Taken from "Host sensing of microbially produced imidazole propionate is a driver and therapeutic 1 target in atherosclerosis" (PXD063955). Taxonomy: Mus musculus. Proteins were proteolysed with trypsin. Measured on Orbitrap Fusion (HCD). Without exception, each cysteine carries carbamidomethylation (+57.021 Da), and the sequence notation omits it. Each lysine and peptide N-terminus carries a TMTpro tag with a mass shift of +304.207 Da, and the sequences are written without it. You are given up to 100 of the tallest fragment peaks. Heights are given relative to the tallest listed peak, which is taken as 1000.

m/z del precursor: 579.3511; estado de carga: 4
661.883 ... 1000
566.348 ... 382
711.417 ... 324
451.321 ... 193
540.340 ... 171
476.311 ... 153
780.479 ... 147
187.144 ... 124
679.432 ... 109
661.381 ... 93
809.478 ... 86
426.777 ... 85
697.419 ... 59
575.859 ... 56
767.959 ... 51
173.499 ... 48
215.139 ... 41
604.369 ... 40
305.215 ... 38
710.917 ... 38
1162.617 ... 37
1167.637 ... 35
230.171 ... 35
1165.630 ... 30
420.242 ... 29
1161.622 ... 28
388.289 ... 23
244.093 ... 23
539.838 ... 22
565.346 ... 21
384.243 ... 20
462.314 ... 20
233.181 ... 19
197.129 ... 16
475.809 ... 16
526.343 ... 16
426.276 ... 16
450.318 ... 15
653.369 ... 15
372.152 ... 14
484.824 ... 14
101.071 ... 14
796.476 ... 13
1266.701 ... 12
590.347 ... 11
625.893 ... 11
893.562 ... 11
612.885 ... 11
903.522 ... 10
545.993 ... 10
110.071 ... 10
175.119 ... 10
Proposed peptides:
1. DKVQAGDVITIDK (99%)
Modified residues: only the fixed ones
Calculated monoisotopic mass: 2313.3725 Da
Precursor mass error: +1.2 ppm
Intensity explained: 82%
Cleavages seen: 12 of 12
Taxon: Mus musculus
Precursor neutral mass: 2313.375 Da
Matched peaks: y1 = 451.321; y2 = 566.348; y3 = 679.432; y4 = 780.479; y5 = 893.562; b1 = 420.242; b2^2 = 426.777; b3^2 = 476.311; b4^2 = 540.340; b5^2 = 575.859; b6^2 = 604.369; b7^2 = 661.883; b8^2 = 711.417; b9^2 = 767.959; b7-17^2 = 653.369; b10-18^2 = 809.478; int IT-28 = 187.144; int IT-18 = 197.129; int IT = 215.139; int AGD = 244.093; int QAGD = 372.152; imm Q = 101.071; whole tag = 305.215